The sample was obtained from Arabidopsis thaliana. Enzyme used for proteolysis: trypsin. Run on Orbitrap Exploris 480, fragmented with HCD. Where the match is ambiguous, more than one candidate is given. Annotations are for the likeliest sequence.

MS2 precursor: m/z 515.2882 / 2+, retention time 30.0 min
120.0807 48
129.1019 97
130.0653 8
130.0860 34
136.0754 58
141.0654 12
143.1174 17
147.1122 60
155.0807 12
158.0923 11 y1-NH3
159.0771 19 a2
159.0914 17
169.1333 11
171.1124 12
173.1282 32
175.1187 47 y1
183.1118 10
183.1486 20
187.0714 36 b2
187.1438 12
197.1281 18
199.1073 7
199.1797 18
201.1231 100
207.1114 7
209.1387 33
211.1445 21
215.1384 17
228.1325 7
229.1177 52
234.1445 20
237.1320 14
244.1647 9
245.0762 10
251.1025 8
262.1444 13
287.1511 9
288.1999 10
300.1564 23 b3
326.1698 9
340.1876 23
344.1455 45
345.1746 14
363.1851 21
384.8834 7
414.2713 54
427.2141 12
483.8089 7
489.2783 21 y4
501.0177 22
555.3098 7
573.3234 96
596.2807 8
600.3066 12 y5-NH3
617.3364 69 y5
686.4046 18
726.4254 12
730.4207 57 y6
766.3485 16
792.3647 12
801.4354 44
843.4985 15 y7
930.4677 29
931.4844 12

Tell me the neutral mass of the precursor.
Mass (neutral) 1028.562 Da, computed as (m/z − 1.00728) × 2.

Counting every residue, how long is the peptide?
Its length is 9 residues.

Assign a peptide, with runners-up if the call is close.
GEIIQNLSR
Chance of being right: 0.98
Probable second peptide in the scan: VEDLPIESK, 2+, precursor 515.28. Ions: 147.1122 y1, 229.1177 b2, 234.1445 y2, 344.1455 b3, 363.1851 y3, 573.3234 y5, 686.4046 y6, 801.4354 y7